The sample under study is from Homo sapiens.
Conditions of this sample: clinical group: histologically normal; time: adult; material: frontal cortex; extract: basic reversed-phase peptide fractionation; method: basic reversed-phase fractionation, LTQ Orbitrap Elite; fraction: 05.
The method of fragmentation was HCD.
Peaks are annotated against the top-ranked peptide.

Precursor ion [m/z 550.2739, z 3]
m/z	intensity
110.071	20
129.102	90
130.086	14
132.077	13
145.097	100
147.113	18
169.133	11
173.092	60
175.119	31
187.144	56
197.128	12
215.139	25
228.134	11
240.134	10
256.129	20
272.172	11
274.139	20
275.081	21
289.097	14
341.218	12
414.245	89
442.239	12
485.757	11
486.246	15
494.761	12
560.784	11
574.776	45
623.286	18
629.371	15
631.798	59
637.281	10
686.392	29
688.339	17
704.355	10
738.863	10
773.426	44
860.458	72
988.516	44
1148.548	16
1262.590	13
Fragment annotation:
  175.119 y1 +R
  414.245 y4 +PAA
  629.371 y6 +SK
  686.392 y7 +G
  773.426 y8 +S
  860.458 y9 +S
  988.516 y10 +Q
  494.761 y10^2
  1148.548 y11 +C[Carbamidomethyl]
  574.776 y11^2
  1262.590 y12 +N
  631.798 y12^2
  688.339 y13^2 +L
  738.863 y14^2 +T
  173.092 b2 +TA
  274.139 b3 +T
  485.757 y10-H2O^2
  486.246 y10-NH3^2
  623.286 y12-NH3^2
  256.129 b3-H2O
  145.097 a2
  187.144 internal-TL-CO
  197.128 internal-TL-H2O
  215.139 internal-TL
  228.134 internal-LN
  240.134 internal-PAA
  275.081 internal-NC[Carbamidomethyl]
  289.097 internal-C[Carbamidomethyl]Q
Candidates: {"TATLNC[Carbamidomethyl]QSSGSKPAAR": "99%"}
Elemental formula: C65H113N23O25S; Calculated monoisotopic mass: 1647.7999 Da; Precursor error: +0.0 ppm; Cleavages seen: 11 of 15; Protein's organism: Homo sapiens